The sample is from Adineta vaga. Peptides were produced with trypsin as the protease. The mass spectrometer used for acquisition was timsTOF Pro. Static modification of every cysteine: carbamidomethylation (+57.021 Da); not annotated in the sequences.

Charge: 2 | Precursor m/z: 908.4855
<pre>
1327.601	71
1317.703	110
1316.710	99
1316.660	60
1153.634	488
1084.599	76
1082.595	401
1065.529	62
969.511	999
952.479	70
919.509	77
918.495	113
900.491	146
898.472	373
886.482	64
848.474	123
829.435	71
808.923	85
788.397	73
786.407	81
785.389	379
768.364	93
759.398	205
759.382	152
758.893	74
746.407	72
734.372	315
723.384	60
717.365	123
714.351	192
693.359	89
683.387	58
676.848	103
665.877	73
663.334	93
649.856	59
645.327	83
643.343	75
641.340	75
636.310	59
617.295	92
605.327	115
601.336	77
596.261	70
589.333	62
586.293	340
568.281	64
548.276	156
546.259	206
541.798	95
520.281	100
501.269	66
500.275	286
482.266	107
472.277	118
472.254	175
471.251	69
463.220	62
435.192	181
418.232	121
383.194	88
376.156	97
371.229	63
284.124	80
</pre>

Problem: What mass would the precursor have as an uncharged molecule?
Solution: Multiplying (m/z − 1.00728) by 2 gives a neutral mass of 1814.956 Da.

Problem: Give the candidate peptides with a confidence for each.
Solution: TVVAEYAIALAQNHSTK (secure, 99%)

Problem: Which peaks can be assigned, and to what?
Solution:
b4	371.229
internal VAEY	463.220
y4	472.254
a5	472.277
b5-H2O	482.266
b5	500.275
y10(2+)	541.798
y5-H2O	568.281
y5	586.293
b6-H2O	645.327
b6	663.334
y6	714.351
b7	734.372
y14(2+)	758.893
y7-NH3	768.364
y7	785.389
b8-H2O	829.435
y8	898.472
b9-H2O	900.491
b9	918.495
y9-NH3	952.479
y9	969.511
y10	1082.595
b11-H2O	1084.599
y11	1153.634
y12	1316.710
y12 13C	1317.703